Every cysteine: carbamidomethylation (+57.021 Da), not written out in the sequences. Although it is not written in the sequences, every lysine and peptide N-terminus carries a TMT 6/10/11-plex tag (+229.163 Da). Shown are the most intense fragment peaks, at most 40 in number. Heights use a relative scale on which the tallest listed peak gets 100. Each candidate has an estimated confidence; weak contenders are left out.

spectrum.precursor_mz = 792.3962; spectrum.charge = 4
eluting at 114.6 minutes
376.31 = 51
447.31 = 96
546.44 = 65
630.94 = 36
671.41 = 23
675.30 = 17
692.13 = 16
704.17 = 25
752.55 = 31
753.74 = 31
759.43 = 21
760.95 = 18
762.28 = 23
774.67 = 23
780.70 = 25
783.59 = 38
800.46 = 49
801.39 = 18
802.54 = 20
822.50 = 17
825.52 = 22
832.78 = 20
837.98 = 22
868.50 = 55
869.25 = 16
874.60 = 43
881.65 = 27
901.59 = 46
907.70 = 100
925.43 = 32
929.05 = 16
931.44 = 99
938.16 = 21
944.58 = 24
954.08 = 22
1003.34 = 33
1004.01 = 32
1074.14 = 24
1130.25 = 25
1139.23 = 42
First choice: QLAEEPM(+15.99)DTDQGNSMLSAIQSEVAK
Estimated confidence: probable, 90%
Modified residues: oxidation on M7
Calculated mass: 3165.5575 Da
Share of listed intensity explained: 41%
Cleavages seen: 13 of 24
Protein match: Isoform 2 of Ubiquitin carboxyl-terminal hydrolase isozyme L5 (UCHL5, Q9Y5K5-2)
Measured neutral mass: 3165.556 Da
Order not shown by the fragments: Q1-E4, P6-T9, D10-Q11, M15-L16, S17-I19, Q20-S21
Ion assignments: y2 447.31, y3 546.44, y1 376.31, b5 800.46, b19++ 1139.23, b16++ 1003.34, b14++ 881.65, b19-H2O++ 1130.25, b12++ 780.70, b4 671.41, y16++ 954.08, b13++ 837.98, b15-H2O++ 938.16, y14++ 832.78, b5 isotope 801.39, y4 675.30

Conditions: The sample comes from Homo sapiens. Sample conditions: fraction: 18. Cleaved with trypsin. Mass spectrometer Orbitrap Fusion Lumos, fragmentation CID. Fragments were measured at unit resolution, so match them within 0.5 m/z.